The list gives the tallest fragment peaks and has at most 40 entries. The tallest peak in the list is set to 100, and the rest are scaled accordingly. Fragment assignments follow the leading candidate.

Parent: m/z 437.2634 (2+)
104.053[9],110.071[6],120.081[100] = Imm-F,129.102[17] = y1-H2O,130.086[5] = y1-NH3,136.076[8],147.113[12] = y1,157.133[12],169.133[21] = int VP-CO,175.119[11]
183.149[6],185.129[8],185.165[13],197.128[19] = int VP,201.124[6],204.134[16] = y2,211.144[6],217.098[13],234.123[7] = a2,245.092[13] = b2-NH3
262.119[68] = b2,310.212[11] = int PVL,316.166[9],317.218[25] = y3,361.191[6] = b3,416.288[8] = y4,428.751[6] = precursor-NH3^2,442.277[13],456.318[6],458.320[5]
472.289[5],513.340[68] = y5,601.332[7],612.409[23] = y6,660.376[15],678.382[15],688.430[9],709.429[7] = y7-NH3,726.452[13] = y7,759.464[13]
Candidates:
1) FNVPVLGK, probability 0.99
Mods: none
Mass error: +0.3 ppm
Cleavages seen: 7 of 7
Precursor neutral mass: 872.512 Da

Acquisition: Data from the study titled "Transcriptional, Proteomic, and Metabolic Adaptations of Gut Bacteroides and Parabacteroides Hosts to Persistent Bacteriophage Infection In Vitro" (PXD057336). Enzyme used for proteolysis: trypsin. Acquired on Orbitrap Exploris 480 with HCD.